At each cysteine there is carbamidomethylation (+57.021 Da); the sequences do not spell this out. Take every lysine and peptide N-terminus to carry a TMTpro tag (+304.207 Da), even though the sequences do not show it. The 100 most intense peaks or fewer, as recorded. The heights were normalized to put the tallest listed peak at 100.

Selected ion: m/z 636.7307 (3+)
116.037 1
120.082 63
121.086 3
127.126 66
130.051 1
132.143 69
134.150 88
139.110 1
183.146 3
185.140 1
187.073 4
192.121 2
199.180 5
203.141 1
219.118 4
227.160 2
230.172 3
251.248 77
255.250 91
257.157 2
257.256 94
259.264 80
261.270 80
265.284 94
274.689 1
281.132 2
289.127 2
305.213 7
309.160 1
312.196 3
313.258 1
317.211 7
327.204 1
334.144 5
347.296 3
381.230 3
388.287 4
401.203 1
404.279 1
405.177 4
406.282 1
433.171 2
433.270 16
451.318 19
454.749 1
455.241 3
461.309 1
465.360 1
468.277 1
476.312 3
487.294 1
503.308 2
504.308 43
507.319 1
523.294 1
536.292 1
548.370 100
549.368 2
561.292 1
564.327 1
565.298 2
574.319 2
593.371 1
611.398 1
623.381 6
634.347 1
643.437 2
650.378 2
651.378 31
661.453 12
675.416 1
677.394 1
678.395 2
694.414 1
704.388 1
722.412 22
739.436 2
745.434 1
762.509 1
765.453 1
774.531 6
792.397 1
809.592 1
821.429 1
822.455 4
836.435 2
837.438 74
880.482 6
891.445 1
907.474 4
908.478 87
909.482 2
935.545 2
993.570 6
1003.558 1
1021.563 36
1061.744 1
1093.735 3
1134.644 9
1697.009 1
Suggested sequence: QAFADALLIIPK, confident, 99%
Calculated monoisotopic mass: 1907.1741 Da | Mass error: -2.0 ppm | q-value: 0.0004 | Observed mass: 1907.170 Da | Specificity: one end was not made by the enzyme | Order not shown by the fragments: none
Identified fragments:
mz,ion
120.082,imm F
121.086,imm F isotope
127.126,reporter ion
132.143,reporter ion
134.150,reporter ion
274.689,y2(2+)
305.213,whole tag
405.177,int. AFAD
433.270,b1
451.318,y1
476.312,a2
504.308,b2
548.370,y2
549.368,y2 isotope
623.381,a3
634.347,b3-17
651.378,b3
661.453,y3
694.414,a4
722.412,b4
774.531,y4
837.438,b5
880.482,a6
891.445,b6-17
908.478,b6
909.482,b6 isotope
993.570,a7
1003.558,b7-18
1021.563,b7
1134.644,b8

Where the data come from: Species sampled: Cricetulus griseus. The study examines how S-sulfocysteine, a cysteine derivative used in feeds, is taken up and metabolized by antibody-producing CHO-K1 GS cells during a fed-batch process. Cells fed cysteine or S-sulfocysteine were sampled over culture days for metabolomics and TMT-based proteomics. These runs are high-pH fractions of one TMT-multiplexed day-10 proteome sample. Sample conditions: run type: fraction series; strain: CHO-K1 GS; material: cells; extract: tryptic peptides, high pH reversed-phase fraction; fraction: fraction 4. The protease here was trypsin. Instrument for these spectra: timsTOF Pro.